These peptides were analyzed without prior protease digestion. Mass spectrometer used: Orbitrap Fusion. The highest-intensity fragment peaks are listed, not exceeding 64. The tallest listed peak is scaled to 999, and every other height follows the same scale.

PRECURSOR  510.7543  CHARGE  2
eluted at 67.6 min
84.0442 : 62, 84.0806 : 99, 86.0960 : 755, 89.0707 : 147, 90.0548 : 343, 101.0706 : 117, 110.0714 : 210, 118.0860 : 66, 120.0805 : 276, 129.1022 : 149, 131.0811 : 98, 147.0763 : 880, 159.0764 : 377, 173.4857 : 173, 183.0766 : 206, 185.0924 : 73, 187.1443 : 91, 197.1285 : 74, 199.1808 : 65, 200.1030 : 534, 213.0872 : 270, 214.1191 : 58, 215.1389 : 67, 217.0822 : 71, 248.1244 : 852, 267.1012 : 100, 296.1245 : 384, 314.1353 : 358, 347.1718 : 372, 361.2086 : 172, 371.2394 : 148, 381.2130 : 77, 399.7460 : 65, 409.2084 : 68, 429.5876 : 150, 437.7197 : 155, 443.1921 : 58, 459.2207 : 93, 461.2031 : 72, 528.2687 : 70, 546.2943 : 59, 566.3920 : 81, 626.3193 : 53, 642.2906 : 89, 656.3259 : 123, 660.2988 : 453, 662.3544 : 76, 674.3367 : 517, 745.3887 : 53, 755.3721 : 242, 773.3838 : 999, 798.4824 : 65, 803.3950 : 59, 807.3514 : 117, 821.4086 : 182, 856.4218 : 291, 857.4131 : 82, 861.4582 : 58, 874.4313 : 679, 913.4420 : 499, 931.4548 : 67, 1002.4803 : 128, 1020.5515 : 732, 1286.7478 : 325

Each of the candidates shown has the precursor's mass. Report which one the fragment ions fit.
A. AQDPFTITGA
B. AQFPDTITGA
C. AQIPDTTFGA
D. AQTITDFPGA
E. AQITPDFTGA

Option B. Compare the matched b and y ions: 10 for A, 12 for B, 7 for C, 6 for D and 9 for E.

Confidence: 0.99
Annotated peaks: 773.38: b7, 147.08: y2, 248.12: y3, 86.10: immonium L/I, 874.43: b8, 200.10: b2, 674.34: y7, 913.44: b9-H2O, 660.30: b6, 296.12: int(PDT-H2O), 159.08: int(TG), 347.17: b3, 314.14: int(PDT), 90.05: y1, 856.42: b8-H2O, 120.08: immonium F, 213.09: int(PD), 755.37: b7-H2O, 183.08: b2-NH3, 821.41: y8, 361.21: y4, 656.33: y7-H2O, 101.07: immonium Q, 131.08: int(TG-CO), 187.14: int(TI-CO), 642.29: b6-H2O, 857.41: b8-NH3, 197.13: int(TI-H2O), 185.09: int(PD-CO), 461.20: int(FPDT), 217.08: int(DT), 528.27: int(PDTIT), 215.14: int(TI), 931.45: b9, 84.04: immonium Q-NH3, 803.40: y8-H2O, 745.39: a7